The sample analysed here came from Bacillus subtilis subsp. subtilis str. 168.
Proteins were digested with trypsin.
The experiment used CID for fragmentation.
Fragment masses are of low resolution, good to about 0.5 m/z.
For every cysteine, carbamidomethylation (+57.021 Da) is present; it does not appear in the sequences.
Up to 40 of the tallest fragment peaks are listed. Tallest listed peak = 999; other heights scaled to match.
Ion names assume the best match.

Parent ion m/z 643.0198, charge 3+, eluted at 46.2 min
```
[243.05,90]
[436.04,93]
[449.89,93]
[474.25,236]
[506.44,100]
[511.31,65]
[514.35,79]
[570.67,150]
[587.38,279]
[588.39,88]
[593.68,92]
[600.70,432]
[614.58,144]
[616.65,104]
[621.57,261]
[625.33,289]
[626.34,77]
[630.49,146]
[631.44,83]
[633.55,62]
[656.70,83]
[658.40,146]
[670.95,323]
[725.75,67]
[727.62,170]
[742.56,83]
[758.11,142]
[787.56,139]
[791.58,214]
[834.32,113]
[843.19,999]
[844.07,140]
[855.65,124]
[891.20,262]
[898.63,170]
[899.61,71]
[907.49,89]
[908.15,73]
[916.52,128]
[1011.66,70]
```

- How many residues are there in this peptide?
  Residue count: 17.

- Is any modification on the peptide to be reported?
  No, nothing to report.

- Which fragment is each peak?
  y15^2+ (843.19), b12^2+ (670.95), y5 (587.38), b16^2+ (891.20), y4 (474.25), b14^2+ (791.58), b13^2+ (727.62), b8 or y16-H2O^2+ (898.63), y6 (658.40), y13^2+ (758.11), y7 (787.56), y8 (916.52), b15^2+ (855.65), b9^2+ or y9-H2O^2+ (506.44), b8^2+ or y8-H2O^2+ (449.89), b2 (243.05), y16^2+ (907.49), y5 isotope (588.39), b9 (1011.66)

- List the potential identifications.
  IEGLSREILEEALQQAK
Confidence in the match: high, 99%
Alternative assignments: none close

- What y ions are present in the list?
  y4, y5, y6, y7, y8, y13, y15 and y16.

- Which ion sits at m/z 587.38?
  The annotation at m/z 587.38 is y5, which stands for the last 5 residues (LQQAK), charge 1+.

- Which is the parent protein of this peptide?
  Polyribonucleotide nucleotidyltransferase (pnp, P50849), residues 512 to 528.